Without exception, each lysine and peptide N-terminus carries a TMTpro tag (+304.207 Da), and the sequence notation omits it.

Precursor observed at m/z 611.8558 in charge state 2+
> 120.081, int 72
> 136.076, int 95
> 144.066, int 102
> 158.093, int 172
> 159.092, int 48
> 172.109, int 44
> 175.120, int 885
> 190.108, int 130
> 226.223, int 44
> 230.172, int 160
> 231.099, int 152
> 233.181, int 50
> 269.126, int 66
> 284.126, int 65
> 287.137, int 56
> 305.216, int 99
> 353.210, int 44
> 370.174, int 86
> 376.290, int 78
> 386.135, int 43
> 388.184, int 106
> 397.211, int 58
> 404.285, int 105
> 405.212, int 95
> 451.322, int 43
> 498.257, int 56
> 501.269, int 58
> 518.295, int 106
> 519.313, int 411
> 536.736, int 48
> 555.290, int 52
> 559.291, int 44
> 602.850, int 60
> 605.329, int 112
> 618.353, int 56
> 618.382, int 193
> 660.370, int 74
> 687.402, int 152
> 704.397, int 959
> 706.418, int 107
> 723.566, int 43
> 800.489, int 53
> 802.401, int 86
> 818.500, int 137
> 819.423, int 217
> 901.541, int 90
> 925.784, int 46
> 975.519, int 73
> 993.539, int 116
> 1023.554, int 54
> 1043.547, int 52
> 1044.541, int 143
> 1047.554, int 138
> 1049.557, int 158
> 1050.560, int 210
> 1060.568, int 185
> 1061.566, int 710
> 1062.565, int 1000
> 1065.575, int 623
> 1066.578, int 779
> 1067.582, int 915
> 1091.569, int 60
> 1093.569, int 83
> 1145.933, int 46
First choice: VDVSLTER
Probability: 99%
Matched intensity: 37%; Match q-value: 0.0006; Protein: Vacuolar protein sorting-associated protein 53 homolog (Vps53, Q8CCB4); Taxon: Mus musculus; Measured neutral mass: 1221.697 Da
Annotation: 158.093 y_1-NH3 | 175.120 y_1 | 287.137 y_2-NH3 | 305.216 tag ion | 376.290 a_1 | 388.184 y_3-NH3 | 404.285 b_1 | 405.212 y_3 | 501.269 y_4-NH3 | 518.295 y_4 | 519.313 b_2 | 602.850 precursor-H2O 2+ | 605.329 y_5 | 618.382 b_3 | 687.402 b_4-H2O | 704.397 y_6 | 800.489 b_5-H2O | 802.401 y_7-NH3 | 818.500 b_5 | 819.423 y_7 | 901.541 b_6-H2O

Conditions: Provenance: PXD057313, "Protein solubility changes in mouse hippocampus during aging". The sample analysed here came from Mus musculus. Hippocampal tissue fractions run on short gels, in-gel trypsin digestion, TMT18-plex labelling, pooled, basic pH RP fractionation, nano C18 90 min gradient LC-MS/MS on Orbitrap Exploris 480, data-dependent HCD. Sample details: run type: fraction series; material: hippocampus; fraction: 34. Digestion was done with trypsin. Spectra from Orbitrap Exploris 480, fragmentation method HCD.